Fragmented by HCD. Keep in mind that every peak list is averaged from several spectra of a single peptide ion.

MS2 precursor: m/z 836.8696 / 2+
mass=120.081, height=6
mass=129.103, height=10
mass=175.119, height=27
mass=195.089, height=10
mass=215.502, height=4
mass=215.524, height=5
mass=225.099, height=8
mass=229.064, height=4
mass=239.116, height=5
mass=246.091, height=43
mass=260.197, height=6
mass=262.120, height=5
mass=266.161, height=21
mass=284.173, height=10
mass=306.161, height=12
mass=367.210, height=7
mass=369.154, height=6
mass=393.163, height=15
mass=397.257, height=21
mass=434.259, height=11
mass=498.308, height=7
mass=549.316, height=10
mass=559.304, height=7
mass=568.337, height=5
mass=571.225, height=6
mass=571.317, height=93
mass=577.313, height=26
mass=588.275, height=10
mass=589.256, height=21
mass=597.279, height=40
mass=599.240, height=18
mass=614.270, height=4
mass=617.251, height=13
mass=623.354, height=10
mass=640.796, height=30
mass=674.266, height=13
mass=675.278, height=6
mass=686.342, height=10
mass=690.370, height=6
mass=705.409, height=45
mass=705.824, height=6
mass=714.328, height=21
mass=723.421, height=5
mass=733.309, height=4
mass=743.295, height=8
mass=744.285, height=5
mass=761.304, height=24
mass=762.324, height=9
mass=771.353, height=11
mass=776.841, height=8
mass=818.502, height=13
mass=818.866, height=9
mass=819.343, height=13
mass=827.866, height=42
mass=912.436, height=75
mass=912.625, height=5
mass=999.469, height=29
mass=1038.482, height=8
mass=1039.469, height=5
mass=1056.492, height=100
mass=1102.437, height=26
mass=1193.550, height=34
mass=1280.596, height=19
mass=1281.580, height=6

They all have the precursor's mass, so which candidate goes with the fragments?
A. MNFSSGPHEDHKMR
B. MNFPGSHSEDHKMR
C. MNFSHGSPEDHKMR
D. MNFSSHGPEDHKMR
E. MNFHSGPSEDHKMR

The peptide is MNFSHGSPEDHKMR (C).

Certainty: 0.99
Peak assignments:
* 175.119 = y1
* 306.161 = y2
* 434.259 = y3
* 571.317 = y4
* 686.342 = y5
* 912.436 = y7
* 999.469 = y8
* 1056.492 = y9
* 1193.550 = y10
* 597.279 = y10^2
* 1280.596 = y11
* 640.796 = y11^2
* 714.328 = y12^2
* 771.353 = y13^2
* 246.091 = b2
* 393.163 = b3
* 617.251 = b5
* 674.266 = b6
* 761.304 = b7
* 1102.437 = b10
* 1038.482 = y9-H2O
* 1039.469 = y9-NH3
* 588.275 = y10-H2O^2
* 705.824 = y12-NH3^2
* 229.064 = b2-NH3
* 599.240 = b5-H2O
* 743.295 = b7-H2O
* 744.285 = b7-NH3
* 589.256 = a5
* 733.309 = a7
* 827.866 = prec-H2O^2
* 195.089 = internal HG
* 225.099 = internal SH
* 262.120 = internal NF
* 266.161 = internal HK
* 369.154 = internal SHGS
* 120.081 = imm(F)
* 675.278 = b6 13C
* 1281.580 = y11 13C